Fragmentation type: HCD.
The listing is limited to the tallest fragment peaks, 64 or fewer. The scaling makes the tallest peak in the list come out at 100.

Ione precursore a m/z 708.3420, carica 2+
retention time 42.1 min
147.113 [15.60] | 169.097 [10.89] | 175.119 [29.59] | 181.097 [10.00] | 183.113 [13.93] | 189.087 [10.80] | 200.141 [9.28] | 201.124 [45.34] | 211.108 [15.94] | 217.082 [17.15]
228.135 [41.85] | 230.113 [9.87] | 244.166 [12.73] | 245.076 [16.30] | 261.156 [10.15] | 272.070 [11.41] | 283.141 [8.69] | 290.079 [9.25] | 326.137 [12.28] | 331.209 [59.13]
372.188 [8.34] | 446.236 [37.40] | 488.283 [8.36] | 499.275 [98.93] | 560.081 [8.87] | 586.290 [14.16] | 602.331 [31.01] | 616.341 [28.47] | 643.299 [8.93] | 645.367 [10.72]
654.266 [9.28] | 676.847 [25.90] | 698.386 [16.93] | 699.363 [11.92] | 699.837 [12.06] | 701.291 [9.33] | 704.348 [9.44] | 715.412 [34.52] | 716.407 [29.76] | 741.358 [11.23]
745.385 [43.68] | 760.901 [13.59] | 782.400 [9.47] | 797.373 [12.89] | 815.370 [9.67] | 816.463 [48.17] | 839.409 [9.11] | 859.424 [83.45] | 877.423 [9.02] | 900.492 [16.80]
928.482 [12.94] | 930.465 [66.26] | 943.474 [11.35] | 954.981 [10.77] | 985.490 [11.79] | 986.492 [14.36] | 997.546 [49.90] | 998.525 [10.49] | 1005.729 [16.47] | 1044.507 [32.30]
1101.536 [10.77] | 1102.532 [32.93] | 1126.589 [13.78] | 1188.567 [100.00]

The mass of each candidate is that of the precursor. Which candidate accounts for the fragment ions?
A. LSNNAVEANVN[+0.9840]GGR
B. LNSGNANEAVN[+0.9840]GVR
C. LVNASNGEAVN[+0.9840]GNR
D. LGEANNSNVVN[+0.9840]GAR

The answer is LNSGNANEAVN[+0.9840]GVR, option B. Matched b and y ions stand at 3 for A, 12 for B, 1 for C and 2 for D.

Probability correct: 0.90
Peak labels:
  175.119 y1
  200.141 a2
  211.108 b2-NH3
  228.135 b2
  331.209 y3
  372.188 b4
  446.236 y4
  616.341 y6
  643.299 y13-NH3^2
  699.837 parent-NH3^2
  745.385 y7
  859.424 y8
  930.465 y9
  1044.507 y10
  1101.536 y11
  1188.567 y12